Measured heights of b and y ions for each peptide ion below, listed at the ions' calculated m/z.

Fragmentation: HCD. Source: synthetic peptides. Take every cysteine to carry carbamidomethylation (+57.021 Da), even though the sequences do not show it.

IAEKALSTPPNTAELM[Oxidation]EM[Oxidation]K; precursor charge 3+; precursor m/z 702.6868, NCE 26
[147.113,4] y1
[185.128,6] b2
[294.148,3] y2
[314.171,1] b3
[423.191,1] y3
[442.199,1] y7(2+)
[442.266,5] b4
[456.263,4] b9(2+)
[492.722,2] y8(2+)
[513.303,3] b5
[570.226,6] y4
[598.270,5] y10(2+)
[612.335,11] b12(2+)
[626.387,9] b6
[646.797,100] y11(2+)
[683.310,10] y5
[712.375,1] b14(2+)
[713.419,4] b7
[812.353,15] y6
[814.467,45] b8
[883.390,14] y7
[961.466,5] y17(2+)
[984.438,8] y8
[996.984,2] y18(2+)
[1098.481,7] y9
[1195.533,15] y10
[1292.586,2] y11

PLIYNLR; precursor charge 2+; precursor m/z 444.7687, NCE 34
[175.119,63] y1
[211.144,63] b2
[288.203,50] y2
[402.246,11] y3
[565.309,55] y4
[678.393,100] y5
[791.477,57] y6

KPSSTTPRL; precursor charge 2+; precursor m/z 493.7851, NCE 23
[226.155,27] b2
[313.187,2] b3
[385.256,4] y3
[400.219,2] b4
[428.238,12] b8(2+)
[429.738,97] y8(2+)
[486.303,6] y4
[501.267,3] b5
[587.351,7] y5
[602.314,2] b6
[674.383,14] y6
[761.415,51] y7
[858.468,100] y8

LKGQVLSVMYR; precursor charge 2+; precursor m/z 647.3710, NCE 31
[175.119,9] y1
[242.186,18] b2
[299.208,2] b3
[338.182,2] y2
[427.266,3] b4
[469.223,4] y3
[526.335,5] b5
[568.291,4] y4
[590.829,46] y10(2+)
[639.419,2] b6
[655.323,22] y5
[768.407,35] y6
[867.476,25] y7
[995.534,12] y8
[1052.556,100] y9

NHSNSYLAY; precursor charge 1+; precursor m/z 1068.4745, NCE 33
[182.081,2] y1
[252.109,100] b2
[339.141,28] b3
[453.184,14] b4
[540.216,20] b5
[703.279,25] b6
[816.363,22] b7
[887.401,9] b8
[954.432,4] y8

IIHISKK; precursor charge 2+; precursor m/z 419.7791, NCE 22
[147.113,22] y1
[227.175,27] b2
[275.208,1] y2
[306.695,100] y5(2+)
[346.726,2] b6(2+)
[362.240,10] y3
[363.237,22] y6(2+)
[364.234,28] b3
[475.324,22] y4
[477.318,9] b4
[564.350,4] b5
[612.383,87] y5
[692.445,10] b6
[725.467,7] y6

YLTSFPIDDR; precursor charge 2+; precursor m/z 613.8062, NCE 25
[175.119,5] y1
[277.155,48] b2
[290.146,13] y2
[308.158,4] y5(2+)
[378.202,13] b3
[381.693,7] y6(2+)
[405.173,2] y3
[425.209,1] y7(2+)
[465.234,3] b4
[475.733,6] y8(2+)
[518.257,2] y4
[532.275,2] y9(2+)
[612.303,6] b5
[615.310,98] y5
[709.356,1] b6
[762.378,24] y6
[849.410,34] y7
[937.467,1] b8
[950.458,100] y8
[1063.542,4] y9